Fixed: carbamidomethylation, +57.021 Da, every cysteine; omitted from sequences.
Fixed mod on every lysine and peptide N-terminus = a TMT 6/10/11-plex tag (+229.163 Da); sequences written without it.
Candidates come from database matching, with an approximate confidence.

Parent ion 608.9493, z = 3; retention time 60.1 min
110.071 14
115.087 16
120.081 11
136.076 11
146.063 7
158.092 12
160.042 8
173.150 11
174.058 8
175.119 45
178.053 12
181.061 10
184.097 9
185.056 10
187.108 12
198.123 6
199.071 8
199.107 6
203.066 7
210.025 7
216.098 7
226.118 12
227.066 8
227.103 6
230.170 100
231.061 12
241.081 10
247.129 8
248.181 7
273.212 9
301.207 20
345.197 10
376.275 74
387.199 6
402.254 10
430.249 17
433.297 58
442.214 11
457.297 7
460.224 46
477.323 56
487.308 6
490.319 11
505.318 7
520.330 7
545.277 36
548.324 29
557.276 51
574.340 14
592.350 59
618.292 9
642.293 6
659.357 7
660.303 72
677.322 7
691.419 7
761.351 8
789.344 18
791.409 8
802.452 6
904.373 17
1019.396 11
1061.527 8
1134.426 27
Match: AEDDEDDDVDTK
Conf.: 99%
Modified residues: only the fixed ones
Calculated monoisotopic mass: 1823.8314 Da
Error: -2.9 ppm
Explained intensity: 49%
Cleavage: one end was not made by the enzyme
Ion assignments:
376.275  y1
477.323  y2
592.350  y3
691.419  y4
301.207  b1
430.249  b2
545.277  b3
660.303  b4
789.344  b5
904.373  b6
1019.396  b7
1134.426  b8
574.340  y3-H2O
642.293  b4-H2O
273.212  a1
402.254  a2
761.351  a5
230.170  whole tag

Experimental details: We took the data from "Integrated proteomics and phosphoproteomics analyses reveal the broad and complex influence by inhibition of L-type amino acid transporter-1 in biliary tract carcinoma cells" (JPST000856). The sample derives from Homo sapiens. Four biliary tract cancer cell lines were treated with the LAT1-specific inhibitor JPH203 to examine changes in protein expression and phosphorylation signalling. Treated and control samples of each cell line were labelled with tandem mass tags and analysed as whole proteome and as IMAC-enriched phosphoproteome, each labelled set split into several fractions. Conditions of this sample: strain: KKU-055; material: biliary tract cancer cells; extract: whole proteome. Proteolysis: trypsin. Source instrument: Q Exactive.